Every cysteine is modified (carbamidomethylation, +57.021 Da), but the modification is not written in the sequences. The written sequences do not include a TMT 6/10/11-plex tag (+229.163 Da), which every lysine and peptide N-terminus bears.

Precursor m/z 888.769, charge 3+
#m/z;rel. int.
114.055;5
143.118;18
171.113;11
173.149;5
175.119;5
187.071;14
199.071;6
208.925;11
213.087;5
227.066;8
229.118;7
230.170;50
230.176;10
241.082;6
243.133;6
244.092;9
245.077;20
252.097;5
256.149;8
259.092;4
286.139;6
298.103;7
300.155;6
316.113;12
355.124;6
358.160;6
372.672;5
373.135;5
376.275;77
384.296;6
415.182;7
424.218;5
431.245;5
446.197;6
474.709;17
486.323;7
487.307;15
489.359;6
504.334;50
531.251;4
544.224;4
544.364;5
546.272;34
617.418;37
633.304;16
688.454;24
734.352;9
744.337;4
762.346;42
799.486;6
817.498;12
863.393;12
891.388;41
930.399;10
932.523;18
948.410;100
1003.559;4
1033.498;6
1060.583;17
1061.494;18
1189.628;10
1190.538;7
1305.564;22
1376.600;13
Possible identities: {"SNDSEEGLEDAVEGADEALQK": "high, 99%"}
Molecular formula: C104[13C]8H180N26[15N]2O46; Cleavages seen: 19 of 20; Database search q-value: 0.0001; Protein: T-complex protein 11-like protein 1 (TCP11L1, Q9NUJ3); Residues whose order the peaks leave open: S1-N2
Peak identities: b7 = 948.41, y1 = 376.28, tag ion = 230.17, y2 = 504.33, b5 = 762.35, b6 = 891.39, y3 = 617.42, b3 = 546.27, y4 = 688.45, b10 = 1305.56, int ED = 245.08, y6 = 932.52, int GL-CO = 143.12, b8 = 1061.49, y8 = 1060.58, b4 = 633.30, y2-NH3 = 487.31, int EG = 187.07, b11 = 1376.60, y5 = 817.50, int EEG = 316.11, a6 = 863.39, int GL = 171.11, y9 = 1189.63, b7-H2O = 930.40, int GAD = 244.09, a5 = 734.35, int ED-H2O = 227.07, b9 = 1190.54, int GLED = 415.18, int VE = 229.12, y2-H2O = 486.32, int EEG-H2O = 298.10, int LED = 358.16, int LE = 243.13, y5-H2O = 799.49, a8 = 1033.50, int EE-H2O = 241.08, int EGL = 300.16, int DAV = 286.14, int EGAD = 373.14, b2 = 431.25, y7 = 1003.56, b5-H2O = 744.34, int EE = 259.09

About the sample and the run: Taxon: Homo sapiens. Conditions of this sample: run type: fraction series; material: cells; fraction: 1. enzyme=trypsin. Setup: Q Exactive HF, HCD.